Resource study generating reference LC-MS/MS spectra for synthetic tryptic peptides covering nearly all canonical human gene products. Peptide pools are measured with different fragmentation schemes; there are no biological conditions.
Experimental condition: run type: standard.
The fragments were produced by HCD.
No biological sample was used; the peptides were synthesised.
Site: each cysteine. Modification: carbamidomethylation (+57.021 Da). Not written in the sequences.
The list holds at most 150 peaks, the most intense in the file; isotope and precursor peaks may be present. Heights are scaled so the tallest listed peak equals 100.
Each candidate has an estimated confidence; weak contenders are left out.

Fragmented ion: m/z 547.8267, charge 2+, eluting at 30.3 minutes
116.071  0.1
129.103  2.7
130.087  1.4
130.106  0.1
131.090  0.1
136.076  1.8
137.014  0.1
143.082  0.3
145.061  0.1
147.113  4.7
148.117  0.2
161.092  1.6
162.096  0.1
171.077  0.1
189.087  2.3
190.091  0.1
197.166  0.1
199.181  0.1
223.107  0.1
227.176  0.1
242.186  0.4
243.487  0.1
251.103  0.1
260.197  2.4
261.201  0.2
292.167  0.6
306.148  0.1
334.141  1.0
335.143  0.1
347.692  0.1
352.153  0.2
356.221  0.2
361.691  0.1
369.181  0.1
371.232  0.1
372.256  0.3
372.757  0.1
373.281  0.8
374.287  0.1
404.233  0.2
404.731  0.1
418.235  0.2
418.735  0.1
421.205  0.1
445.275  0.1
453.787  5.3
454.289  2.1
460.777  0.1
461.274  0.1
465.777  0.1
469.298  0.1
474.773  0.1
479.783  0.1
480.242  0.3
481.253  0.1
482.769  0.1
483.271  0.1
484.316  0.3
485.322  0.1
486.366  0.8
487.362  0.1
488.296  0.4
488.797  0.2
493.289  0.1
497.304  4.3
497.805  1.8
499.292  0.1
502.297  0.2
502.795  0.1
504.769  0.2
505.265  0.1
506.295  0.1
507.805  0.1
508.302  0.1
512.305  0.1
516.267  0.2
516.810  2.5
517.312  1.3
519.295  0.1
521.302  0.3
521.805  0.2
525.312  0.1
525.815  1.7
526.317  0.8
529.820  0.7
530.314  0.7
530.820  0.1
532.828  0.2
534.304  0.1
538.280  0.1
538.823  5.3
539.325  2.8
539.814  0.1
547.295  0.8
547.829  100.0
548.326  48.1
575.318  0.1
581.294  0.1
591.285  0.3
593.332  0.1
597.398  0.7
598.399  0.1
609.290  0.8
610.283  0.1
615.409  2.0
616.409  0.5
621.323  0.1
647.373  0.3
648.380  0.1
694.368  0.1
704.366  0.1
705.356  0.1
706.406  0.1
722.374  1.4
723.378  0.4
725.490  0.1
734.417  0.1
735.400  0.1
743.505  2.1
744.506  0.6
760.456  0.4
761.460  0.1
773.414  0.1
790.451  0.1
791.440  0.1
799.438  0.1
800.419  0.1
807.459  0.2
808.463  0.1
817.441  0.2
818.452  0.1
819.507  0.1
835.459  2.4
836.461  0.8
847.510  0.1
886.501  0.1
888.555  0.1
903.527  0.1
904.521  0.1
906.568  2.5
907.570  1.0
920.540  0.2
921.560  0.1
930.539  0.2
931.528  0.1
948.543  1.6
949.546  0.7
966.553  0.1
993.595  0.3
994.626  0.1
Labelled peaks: 147.11 -> y1; 260.20 -> y2; 373.28 -> y3; 486.37 -> y4; 615.41 -> y5; 743.51 -> y6; 372.26 -> y6²⁺; 906.57 -> y7; 453.79 -> y7²⁺; 993.60 -> y8; 497.30 -> y8²⁺; 189.09 -> b2; 352.15 -> b3; 480.24 -> b4; 609.29 -> b5; 722.37 -> b6; 361.69 -> b6²⁺; 835.46 -> b7; 418.24 -> b7²⁺; 948.54 -> b8; 474.77 -> b8²⁺; 129.10 -> y1-H2O; 130.09 -> y1-NH3; 242.19 -> y2-H2O; 597.40 -> y5-H2O; 725.49 -> y6-H2O; 888.56 -> y7-H2O; 445.28 -> y7-NH3²⁺; 488.30 -> y8-H2O²⁺; 171.08 -> b2-H2O; 334.14 -> b3-H2O; 591.29 -> b5-H2O; 704.37 -> b6-H2O; 817.44 -> b7-H2O; 930.54 -> b8-H2O; 161.09 -> a2; 581.29 -> a5; 807.46 -> a7; 538.82 -> prec-H2O²⁺; 547.83 -> prec²⁺; 199.18 -> internal IL-CO; 223.11 -> internal SY-CO; 227.18 -> internal IL; 251.10 -> internal SY; 292.17 -> internal YK; 356.22 -> internal EIL; 371.23 -> internal KEI; 484.32 -> internal KEIL; 136.08 -> imm Y; 130.11 -> y1-H2O 13C; 131.09 -> y1-NH3 13C; 148.12 -> y1 13C; 162.10 -> a2 13C; 190.09 -> b2 13C; 261.20 -> y2 13C; 335.14 -> b3-H2O 13C; 372.76 -> y6²⁺ 13C; 374.29 -> y3 13C; 418.74 -> b7²⁺ 13C; 454.29 -> y7²⁺ 13C; 485.32 -> internal KEIL 13C; 488.80 -> y8-H2O²⁺ 13C; 497.81 -> y8²⁺ 13C; 539.33 -> prec-H2O²⁺ 13C; 548.33 -> prec²⁺ 13C; 598.40 -> y5-H2O 13C; 616.41 -> y5 13C; 723.38 -> b6 13C; 744.51 -> y6 13C; 808.46 -> a7 13C; 818.45 -> b7-H2O 13C; 836.46 -> b7 13C; 907.57 -> y7 13C; 949.55 -> b8 13C
Likeliest peptide: TSYKEILLK
Est. probability: 99%
Modified residues: none | Chemical formula: C51H87N11O15 | Share of listed intensity explained: 93%